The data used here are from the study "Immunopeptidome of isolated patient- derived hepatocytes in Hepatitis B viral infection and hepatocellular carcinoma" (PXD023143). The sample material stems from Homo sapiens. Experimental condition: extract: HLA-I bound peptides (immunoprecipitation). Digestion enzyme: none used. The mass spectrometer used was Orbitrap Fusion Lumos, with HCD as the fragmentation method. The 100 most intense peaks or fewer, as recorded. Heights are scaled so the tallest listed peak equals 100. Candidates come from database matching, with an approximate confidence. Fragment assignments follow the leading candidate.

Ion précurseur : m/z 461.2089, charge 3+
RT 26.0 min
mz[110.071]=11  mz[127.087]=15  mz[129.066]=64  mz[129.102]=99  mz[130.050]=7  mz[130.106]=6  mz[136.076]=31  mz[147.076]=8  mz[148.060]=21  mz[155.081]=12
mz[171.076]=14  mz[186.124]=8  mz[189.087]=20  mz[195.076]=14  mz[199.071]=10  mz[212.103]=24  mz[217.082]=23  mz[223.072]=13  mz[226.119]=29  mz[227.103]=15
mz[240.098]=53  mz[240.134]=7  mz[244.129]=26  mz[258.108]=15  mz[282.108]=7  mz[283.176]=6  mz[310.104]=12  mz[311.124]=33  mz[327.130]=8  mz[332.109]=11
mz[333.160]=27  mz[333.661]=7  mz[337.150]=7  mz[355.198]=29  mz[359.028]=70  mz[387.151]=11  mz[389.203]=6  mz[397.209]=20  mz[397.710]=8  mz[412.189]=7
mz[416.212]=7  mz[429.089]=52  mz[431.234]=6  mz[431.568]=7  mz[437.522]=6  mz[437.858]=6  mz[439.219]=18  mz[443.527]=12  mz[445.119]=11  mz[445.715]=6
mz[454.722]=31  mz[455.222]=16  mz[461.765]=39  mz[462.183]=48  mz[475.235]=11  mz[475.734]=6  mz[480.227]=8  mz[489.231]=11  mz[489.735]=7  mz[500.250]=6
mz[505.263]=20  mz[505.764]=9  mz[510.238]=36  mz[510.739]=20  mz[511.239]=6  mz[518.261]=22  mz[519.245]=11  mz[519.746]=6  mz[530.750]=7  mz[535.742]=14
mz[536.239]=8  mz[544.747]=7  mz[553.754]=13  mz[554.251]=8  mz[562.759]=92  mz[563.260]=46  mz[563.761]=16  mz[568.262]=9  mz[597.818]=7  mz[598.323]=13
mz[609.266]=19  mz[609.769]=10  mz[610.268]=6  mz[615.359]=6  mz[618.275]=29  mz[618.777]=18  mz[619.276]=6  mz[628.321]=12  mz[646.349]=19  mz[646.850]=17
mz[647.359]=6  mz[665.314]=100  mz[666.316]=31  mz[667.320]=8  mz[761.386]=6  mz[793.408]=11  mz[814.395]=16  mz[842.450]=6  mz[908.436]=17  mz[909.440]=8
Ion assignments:
- 148.060: y1 +E
- 311.124: y2 +Y
- 439.219: y3 +K
- 568.262: y4 +E
- 665.314: y5 +P
- 333.160: y5 2+
- 793.408: y6 +K
- 397.209: y6 2+
- 908.436: y7 +D
- 454.722: y7 2+
- 519.245: y8 2+ +E
- 562.759: y9 2+ +S
- 258.108: b2 +EQ
- 130.050: y1-H2O
- 445.715: y7-H2O 2+
- 510.238: y8-H2O 2+
- 553.754: y9-H2O 2+
- 618.275: y10-NH3 2+
- 240.098: b2-H2O
- 327.130: b3-H2O
- 609.266: b10-NH3 2+
- 332.109: internal SED
- 355.198: internal KPE
- 518.261: internal PEKY
- 136.076: immonium Y
- 333.661: y5 2+ isotope
- 397.710: y6 2+ isotope
- 455.222: y7 2+ isotope
- 510.739: y8-H2O 2+ isotope
- 511.239: y8-H2O 2+ 2nd isotope
- 519.746: y8 2+ isotope
- 554.251: y9-H2O 2+ isotope
- 563.260: y9 2+ isotope
- 563.761: y9 2+ 2nd isotope
- 609.769: b10-NH3 2+ isotope
- 610.268: b10-NH3 2+ 2nd isotope
- 618.777: y10-NH3 2+ isotope
- 619.276: y10-NH3 2+ 2nd isotope
- 666.316: y5 isotope
- 667.320: y5 2nd isotope
- 909.440: y7 isotope
Top hit: EQSEDKPEKYE [secure]
Elemental formula: C58H88N14O25 | Bond coverage: 9 of 10 | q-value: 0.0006 | Organism: Homo sapiens | Precursor neutral mass: 1380.605 Da | Stretches of unproven order: E1-Q2